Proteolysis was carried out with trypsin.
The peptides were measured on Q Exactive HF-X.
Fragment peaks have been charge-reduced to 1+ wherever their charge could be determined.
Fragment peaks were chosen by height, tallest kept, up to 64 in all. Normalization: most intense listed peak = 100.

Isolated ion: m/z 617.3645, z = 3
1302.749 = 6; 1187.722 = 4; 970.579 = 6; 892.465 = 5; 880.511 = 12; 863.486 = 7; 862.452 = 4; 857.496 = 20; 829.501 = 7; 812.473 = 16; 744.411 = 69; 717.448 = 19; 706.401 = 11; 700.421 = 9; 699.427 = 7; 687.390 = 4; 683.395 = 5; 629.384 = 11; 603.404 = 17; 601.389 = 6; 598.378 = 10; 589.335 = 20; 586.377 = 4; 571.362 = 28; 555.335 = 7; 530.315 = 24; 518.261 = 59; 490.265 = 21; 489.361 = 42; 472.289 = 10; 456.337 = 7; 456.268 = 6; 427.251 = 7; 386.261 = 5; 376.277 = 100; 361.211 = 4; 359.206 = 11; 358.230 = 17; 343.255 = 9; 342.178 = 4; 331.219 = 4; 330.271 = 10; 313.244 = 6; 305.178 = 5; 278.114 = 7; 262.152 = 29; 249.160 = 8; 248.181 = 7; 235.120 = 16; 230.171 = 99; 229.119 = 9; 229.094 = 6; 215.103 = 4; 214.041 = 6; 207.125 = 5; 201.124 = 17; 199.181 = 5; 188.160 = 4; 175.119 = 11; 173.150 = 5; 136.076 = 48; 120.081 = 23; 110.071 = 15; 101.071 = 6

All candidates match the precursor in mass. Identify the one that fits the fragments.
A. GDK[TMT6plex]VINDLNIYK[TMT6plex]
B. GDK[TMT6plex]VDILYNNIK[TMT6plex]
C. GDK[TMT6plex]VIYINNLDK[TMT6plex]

Option B.

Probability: 99%
Peak annotations:
136.076 Y immonium
230.171 tag ion
342.178 int. NNI
376.277 y1+
489.361 y2+
530.315 b3+
586.377 y3-NH3+
601.389 a4+
603.404 y3+
629.384 b4+
687.390 int. DK[TMT6plex]VD
700.421 y4-NH3+
717.448 y4+
744.411 b5+
829.501 a6+
857.496 b6+
863.486 y5-NH3+
880.511 y5+
970.579 b7+